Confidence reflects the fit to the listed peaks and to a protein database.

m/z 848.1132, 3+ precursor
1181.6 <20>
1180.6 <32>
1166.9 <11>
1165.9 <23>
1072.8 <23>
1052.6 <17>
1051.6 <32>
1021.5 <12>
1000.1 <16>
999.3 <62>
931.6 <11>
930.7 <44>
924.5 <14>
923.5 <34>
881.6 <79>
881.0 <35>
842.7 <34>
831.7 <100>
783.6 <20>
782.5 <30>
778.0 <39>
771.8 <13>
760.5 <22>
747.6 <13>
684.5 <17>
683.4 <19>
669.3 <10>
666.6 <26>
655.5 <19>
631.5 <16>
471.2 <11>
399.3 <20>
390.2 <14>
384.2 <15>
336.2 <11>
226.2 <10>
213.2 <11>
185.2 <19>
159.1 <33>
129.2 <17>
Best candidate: VIWFHVVPAANKEQYEQLSQR 0.99
Chemical formula: C117H176N32O32 | Calculated monoisotopic mass: 2541.3128 Da | Error: +1.9 ppm | Cleavages seen: 13 of 20 | Protein match: Partitioning defective 3 homolog (Pard3, Q99NH2) | Order taken from the database: V1-I2, P8-A9, A10-K12, Q17-L18, S19-R21
What each peak is: [(390.2, "y3 +SQR"), (631.5, "y5 +QL"), (760.5, "y6 +E"), (923.5, "y7 +Y"), (1051.6, "y8 +Q"), (1180.6, "y9 +E"), (747.6, "y12 2+ +ANK"), (831.7, "y14 2+ +PA"), (881.0, "y15 2+ +V"), (930.7, "y16 2+ +V"), (999.3, "y17 2+ +H"), (666.6, "y17 3+"), (1072.8, "y18 2+ +F"), (1165.9, "y19 2+ +W"), (213.2, "b2 +VI"), (399.3, "b3 +W"), (683.4, "b5 +FH"), (782.5, "b6 +V"), (185.2, "a2"), (159.1, "imm W"), (783.6, "b6 isotope"), (924.5, "y7 isotope"), (1052.6, "y8 isotope"), (1181.6, "y9 isotope")]

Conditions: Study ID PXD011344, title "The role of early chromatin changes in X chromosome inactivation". This one is from Mus musculus. Sample conditions: strain: TX1072 female embryonic stem cell line or derived clone; material: embryonic stem cell nuclear extract; extract: anti-FLAG immunoprecipitation, on-bead digest. Proteolysis: trypsin. MS/MS on Orbitrap Fusion, fragmentation by HCD. Fragment m/z values are accurate only to about 0.5.